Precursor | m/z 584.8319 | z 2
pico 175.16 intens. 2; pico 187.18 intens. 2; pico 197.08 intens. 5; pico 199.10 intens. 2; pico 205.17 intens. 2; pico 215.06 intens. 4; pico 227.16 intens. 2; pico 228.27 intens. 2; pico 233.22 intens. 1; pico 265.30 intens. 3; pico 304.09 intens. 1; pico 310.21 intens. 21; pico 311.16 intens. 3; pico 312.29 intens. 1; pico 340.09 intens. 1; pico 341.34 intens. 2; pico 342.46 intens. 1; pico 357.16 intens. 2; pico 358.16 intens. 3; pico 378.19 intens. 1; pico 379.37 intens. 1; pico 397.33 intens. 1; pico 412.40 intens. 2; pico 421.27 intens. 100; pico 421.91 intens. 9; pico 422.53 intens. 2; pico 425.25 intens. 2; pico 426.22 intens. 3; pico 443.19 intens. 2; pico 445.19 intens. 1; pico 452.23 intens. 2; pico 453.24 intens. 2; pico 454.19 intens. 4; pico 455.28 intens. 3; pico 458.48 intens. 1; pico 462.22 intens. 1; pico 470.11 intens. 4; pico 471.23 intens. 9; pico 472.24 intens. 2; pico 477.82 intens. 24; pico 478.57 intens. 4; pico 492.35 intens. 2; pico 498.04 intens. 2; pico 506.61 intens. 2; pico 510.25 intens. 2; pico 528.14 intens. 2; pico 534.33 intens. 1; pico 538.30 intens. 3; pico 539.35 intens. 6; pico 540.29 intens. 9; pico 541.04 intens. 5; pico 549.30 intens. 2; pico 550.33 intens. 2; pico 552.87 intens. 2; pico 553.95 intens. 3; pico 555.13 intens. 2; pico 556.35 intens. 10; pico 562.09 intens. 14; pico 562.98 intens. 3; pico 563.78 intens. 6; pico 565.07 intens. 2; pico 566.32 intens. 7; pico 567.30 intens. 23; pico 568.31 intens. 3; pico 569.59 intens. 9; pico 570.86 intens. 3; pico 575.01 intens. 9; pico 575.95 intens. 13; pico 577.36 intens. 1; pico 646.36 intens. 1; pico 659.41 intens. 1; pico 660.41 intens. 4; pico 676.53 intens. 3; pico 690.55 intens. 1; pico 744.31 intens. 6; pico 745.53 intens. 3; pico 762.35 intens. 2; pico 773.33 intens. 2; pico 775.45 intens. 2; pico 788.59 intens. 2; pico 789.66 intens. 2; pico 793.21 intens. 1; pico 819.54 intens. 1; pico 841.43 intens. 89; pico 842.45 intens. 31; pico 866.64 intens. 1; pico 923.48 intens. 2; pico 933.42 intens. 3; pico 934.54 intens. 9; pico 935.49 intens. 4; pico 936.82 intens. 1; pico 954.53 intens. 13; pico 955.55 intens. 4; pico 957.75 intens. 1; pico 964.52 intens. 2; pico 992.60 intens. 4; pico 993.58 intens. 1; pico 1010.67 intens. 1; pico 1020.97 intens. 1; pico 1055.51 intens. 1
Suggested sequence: ITIPPLTEER (confidence 0.99)
Backbone bonds with an ion: 3 of 9
Protein match: Ribosome-recycling factor (frr, A0A7V9Z4P4)
Protein positions: 100-109
Species: Thermaerobacillus caldiproteolyticus
Precursor neutral mass: 1167.649 Da
Peak annotations: b2-H2O = 197.08, b2 = 215.06, b3-H2O = 310.21, y7++ = 421.27, b4 = 425.25, y8++ = 477.82, parent-H2O++ = 575.95, y6 = 744.31, y7 = 841.43, y7 isotope = 842.45, y8 = 954.53, y8 isotope = 955.55

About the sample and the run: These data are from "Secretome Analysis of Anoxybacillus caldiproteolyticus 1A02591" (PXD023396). Sample species: Thermaerobacillus caldiproteolyticus. Peptides were generated by digestion with trypsin. Spectra were acquired by CID fragmentation; the instrument was LTQ Orbitrap Elite. The fragment scans are low resolution (about ±0.5 m/z).